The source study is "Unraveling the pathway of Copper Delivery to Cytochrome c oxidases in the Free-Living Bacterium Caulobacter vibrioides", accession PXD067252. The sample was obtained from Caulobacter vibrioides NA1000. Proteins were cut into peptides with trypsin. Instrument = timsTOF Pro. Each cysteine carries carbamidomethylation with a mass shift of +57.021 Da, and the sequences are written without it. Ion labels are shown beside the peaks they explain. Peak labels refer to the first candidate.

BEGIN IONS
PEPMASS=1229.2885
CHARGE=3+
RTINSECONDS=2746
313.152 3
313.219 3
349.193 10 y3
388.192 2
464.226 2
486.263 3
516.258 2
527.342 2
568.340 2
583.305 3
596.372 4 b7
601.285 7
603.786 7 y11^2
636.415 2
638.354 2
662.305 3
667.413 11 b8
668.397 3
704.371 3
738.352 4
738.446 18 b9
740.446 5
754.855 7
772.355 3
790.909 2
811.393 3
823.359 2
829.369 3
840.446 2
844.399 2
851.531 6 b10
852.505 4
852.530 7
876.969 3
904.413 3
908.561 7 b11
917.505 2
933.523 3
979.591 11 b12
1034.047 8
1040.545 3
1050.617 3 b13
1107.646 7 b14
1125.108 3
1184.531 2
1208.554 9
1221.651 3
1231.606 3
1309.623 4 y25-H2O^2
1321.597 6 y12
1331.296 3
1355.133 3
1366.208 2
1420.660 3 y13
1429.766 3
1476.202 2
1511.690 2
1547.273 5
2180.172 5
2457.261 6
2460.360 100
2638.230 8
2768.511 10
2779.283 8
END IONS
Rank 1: GLAVAALAALGAAGDENLTSIDALSVDPATNSCLNMAK (confidence 90%)
Modifications: only the fixed ones
Molecular formula: C155H261N43O56S2
Calculated monoisotopic mass: 3684.8339 Da
Precursor error: +2.7 ppm
Matched intensity: 25%
Cleavages seen: 12 of 37
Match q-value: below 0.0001
Source protein: Uncharacterized protein (CCNA_00519, A0A0H3C615)
Residues whose order the peaks leave open: G1-L7, D15-S25, P28-N35, M36-K38